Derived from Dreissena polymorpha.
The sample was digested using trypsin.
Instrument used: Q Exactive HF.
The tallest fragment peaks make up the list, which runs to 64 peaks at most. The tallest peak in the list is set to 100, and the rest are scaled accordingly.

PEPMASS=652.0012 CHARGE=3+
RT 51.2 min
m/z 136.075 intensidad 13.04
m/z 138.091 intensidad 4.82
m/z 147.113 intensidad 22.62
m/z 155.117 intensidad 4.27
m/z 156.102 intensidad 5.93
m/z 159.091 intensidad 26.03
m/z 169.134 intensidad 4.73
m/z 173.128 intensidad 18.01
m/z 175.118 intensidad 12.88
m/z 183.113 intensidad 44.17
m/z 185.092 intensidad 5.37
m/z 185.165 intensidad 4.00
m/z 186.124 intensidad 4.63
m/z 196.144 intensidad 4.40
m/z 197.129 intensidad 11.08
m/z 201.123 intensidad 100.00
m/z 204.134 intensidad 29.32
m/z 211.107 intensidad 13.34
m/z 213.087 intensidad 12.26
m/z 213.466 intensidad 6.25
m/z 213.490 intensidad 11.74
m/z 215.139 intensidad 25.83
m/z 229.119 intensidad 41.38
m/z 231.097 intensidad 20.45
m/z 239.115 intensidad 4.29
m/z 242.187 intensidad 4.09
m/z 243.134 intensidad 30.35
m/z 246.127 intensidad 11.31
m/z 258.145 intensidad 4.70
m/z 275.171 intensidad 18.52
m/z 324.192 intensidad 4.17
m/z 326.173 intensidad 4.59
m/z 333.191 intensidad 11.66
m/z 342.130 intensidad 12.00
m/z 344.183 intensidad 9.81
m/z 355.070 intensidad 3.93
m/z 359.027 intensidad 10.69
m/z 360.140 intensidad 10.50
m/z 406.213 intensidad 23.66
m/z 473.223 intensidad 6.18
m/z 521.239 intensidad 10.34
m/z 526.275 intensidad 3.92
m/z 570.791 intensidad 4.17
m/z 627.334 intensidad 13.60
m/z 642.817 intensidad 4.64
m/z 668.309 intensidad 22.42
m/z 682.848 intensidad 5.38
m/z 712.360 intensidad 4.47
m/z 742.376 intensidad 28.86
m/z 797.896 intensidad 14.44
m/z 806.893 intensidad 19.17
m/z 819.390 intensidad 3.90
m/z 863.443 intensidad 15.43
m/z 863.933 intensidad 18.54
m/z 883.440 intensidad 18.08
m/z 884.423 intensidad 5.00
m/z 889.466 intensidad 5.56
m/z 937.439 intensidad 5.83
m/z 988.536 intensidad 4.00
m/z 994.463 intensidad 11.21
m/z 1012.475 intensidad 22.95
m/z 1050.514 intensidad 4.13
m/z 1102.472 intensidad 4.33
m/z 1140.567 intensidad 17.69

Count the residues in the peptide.
The peptide has 17 residues.

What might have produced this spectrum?
EVIETELKESKFDMAGK [99%]

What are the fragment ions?
ion	m/z
y3²⁺	138.091
y1	147.113
y2-H2O	186.124
a2	201.123
y2	204.134
b2-H2O	211.107
internal-ET-H2O	213.087
internal-IE-CO	215.139
b2	229.119
internal-ET	231.097
internal-LK	242.187
internal-IE	243.134
y3-NH3	258.145
y3	275.171
b3-H2O	324.192
internal-IET-H2O	326.173
internal-ETE-H2O	342.130
internal-IET	344.183
internal-ETE	360.140
y4	406.213
internal-IETE	473.223
y5	521.239
y10²⁺	570.791
y11²⁺	627.334
y6	668.309
y12-H2O²⁺	682.848
y13²⁺	742.376
y14-H2O²⁺	797.896
y14²⁺	806.893
y15²⁺	863.443
y8	883.440
y9-H2O	994.463
y9	1012.475
y10	1140.567

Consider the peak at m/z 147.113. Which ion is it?
Peak m/z 147.113 -> y1: the last residue (K), charge 1+.

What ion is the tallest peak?
Ion a2 is the peak at m/z 201.123: the first 2 residues (EV), charge 1+, minus CO.

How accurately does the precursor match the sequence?
Calculation gives m/z 651.9994, hence an error of +2.7 ppm.